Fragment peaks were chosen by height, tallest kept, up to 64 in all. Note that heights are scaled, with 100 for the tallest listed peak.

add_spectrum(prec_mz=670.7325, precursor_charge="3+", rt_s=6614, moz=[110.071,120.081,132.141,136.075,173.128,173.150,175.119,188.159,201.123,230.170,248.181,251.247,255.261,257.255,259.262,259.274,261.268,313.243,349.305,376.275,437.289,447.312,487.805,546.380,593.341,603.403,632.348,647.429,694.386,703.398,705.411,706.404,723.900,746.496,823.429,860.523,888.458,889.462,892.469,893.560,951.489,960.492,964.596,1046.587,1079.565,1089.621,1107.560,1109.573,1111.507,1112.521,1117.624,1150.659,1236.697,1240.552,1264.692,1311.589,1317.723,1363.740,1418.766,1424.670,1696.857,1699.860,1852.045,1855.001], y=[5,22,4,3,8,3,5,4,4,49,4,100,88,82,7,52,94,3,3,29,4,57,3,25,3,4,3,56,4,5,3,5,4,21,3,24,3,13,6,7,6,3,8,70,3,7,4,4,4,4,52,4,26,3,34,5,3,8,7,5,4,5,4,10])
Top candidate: (+229.16)-SK(+229.16)ADADAFVTVAK(+229.16) (prob. 99%)
Mods: a TMT 6/10/11-plex tag on the N-terminus, a TMT 6/10/11-plex tag on K2 and a TMT 6/10/11-plex tag on K13
Calculated mass: 2009.1766 Da
Share of listed intensity explained: 45%
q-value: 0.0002
Protein: E1 ubiquitin-activating enzyme (MGAL_10B049942, A0A8B6GA17)
Organism: Mytilus galloprovincialis
Observed mass: 2009.176 Da
Stretches of unproven order: S1-D4, A5-D6
Peak assignments:
| m/z | ion |
|---|---|
| 120.081 | immonium F |
| 230.170 | cleaved tag |
| 376.275 | y(1) |
| 447.312 | y(2) |
| 546.380 | y(3) |
| 647.429 | y(4) |
| 723.900 | b(10)-H2O++ |
| 746.496 | y(5) |
| 860.523 | b(4) |
| 893.560 | y(6) |
| 964.596 | y(7) |
| 1046.587 | b(6) |
| 1089.621 | a(7) |
| 1117.624 | b(7) |
| 1150.659 | y(9) |
| 1236.697 | a(8) |
| 1264.692 | b(8) |

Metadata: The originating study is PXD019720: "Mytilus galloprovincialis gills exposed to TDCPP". Sample organism: Mytilus galloprovincialis. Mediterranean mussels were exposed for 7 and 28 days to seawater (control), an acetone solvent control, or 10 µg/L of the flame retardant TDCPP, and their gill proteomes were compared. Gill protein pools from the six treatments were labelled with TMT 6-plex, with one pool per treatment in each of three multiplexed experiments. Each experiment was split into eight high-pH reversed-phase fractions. Proteolytic enzyme: trypsin. Acquisition was done on LTQ Orbitrap Elite.